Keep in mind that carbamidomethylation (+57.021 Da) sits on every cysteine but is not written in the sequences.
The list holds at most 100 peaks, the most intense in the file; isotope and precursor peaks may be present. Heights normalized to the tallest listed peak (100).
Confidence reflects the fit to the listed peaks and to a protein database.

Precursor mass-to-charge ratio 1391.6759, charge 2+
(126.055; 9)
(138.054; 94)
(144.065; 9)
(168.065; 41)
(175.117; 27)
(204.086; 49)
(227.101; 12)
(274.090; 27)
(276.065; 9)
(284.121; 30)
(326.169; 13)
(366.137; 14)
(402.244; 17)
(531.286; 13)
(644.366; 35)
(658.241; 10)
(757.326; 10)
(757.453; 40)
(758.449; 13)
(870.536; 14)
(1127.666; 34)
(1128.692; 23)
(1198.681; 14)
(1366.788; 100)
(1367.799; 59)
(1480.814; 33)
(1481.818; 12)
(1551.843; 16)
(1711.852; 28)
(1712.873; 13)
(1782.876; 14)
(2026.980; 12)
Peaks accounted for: 175.117 y1 +R, 402.244 y3 +NL, 531.286 y4 +E, 644.366 y5 +L, 757.453 y6 +L, 870.536 y7 +I, 1127.666 y10 +GTV, 1366.788 y13 +PAA, 1480.814 y14 +N, 276.065 b2 +DC, 658.241 b6, 757.326 b7 +V, 227.101 internal-PE, 284.121 internal-GPE, 326.169 internal-PEV, 758.449 y6 M+1, 1367.799 y13 M+1, 1481.818 y14 M+1
Sequence: DCVGPEVENACANPAAGTVILLENLR (prob. 0.90)
Mods: only the fixed ones
Elemental formula: C116H192N34O41S2
Theoretical neutral mass: 2781.3426 Da
Mass error: -1.9 ppm
Matched intensity: 57%
Bonds covered: 12 of 25
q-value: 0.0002
Protein: Phosphoglycerate kinase 1 (Pgk1, P09411)
Location: 98-123
Taxon: Mus musculus
Observed mass: 2781.337 Da
Residues the ladder does not order: D1-C2, V3-E6, E8-A12, P14-A16, G17-V19, N24-L25

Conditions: The analysed material came from Mus musculus. Experimental condition: strain: RAW264.7; material: small extracellular vesicles from maturing osteoclasts; treatment: RANKL 100 ng/mL and M-CSF 10 ng/mL; medium: alpha-MEM with 10% FBS; extract: 100,000 g pellet, tryptic digest. Protein digestion was performed with trypsin. Acquisition instrument: Q Exactive.